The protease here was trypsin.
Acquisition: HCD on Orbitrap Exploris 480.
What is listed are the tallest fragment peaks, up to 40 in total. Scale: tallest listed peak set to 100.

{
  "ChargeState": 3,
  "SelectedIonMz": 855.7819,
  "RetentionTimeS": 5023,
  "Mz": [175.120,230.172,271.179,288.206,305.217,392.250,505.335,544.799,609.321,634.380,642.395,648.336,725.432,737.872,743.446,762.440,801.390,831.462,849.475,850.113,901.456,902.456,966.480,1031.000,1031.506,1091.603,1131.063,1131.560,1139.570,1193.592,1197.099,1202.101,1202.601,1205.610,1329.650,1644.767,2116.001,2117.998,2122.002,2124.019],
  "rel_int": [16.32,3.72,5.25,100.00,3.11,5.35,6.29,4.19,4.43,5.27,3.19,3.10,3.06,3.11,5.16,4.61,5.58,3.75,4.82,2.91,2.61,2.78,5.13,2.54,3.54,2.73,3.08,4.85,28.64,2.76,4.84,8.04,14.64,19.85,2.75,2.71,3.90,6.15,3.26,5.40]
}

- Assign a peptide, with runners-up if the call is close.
  [TMTpro]-SIEQSIEQEEGLNRSSADLR
Assignment confidence: 0.99

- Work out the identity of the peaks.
  175.120 y1, 271.179 y2-NH3, 288.206 y2, 305.217 tag ion, 392.250 b1, 505.335 b2, 544.799 y10++, 609.321 y11++, 634.380 b3, 648.336 y6, 737.872 y13++, 762.440 b4, 831.462 b5-H2O, 849.475 b5, 850.113 precursor-NH3+++, 901.456 y8-NH3, 902.456 y16++, 966.480 y17++, 1031.000 y18++, 1031.506 y18++ iso1, 1091.603 b7, 1131.063 b18-NH3++, 1131.560 b18-NH3++ iso1, 1139.570 b18++, 1329.650 y12-NH3